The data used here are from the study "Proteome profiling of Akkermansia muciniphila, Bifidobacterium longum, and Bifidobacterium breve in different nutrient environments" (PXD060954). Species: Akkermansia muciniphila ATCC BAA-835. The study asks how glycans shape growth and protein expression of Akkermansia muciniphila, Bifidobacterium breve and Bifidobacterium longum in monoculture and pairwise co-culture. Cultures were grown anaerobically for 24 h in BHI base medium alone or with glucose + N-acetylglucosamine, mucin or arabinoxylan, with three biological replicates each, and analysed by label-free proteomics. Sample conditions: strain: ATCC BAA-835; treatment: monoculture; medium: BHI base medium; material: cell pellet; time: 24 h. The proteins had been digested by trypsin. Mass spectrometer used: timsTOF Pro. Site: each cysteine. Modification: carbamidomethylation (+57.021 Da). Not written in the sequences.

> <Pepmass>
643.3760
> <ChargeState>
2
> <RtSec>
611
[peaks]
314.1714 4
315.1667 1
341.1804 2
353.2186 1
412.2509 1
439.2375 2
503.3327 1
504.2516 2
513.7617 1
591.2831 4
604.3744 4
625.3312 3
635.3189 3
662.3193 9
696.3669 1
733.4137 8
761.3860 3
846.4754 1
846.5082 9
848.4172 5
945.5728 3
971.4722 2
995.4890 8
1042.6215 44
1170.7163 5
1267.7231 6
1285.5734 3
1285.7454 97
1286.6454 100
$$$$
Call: DKPVIETSLKR (secure, 99%)
Modified residues: none; Formula: C56H100N16O18; Calculated mass: 1284.7402 Da; Mass error: -2.1 ppm; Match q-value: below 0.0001; Taxon: Akkermansia muciniphila; Measured neutral mass: 1284.737 Da; Order not fixed by the main ion series: S8-R11
Fragment annotation: 1285.7454 (prec) | 1042.6215 (y9) | 846.5082 (y7) | 733.4137 (y6) | 1170.7163 (y10) | 604.3744 (y5) | 945.5728 (y8) | 341.1804 (b3) | 503.3327 (y4)
Probable second peptide in the scan: KYFSVASGGGTGR, 2+, precursor 643.83. Ions: 504.2516 (y6) | 591.2831 (y7) | 625.3312 (b5) | 662.3193 (y8) | 696.3669 (b6) | 761.3860 (y9) | 848.4172 (y10) | 995.4890 (y11)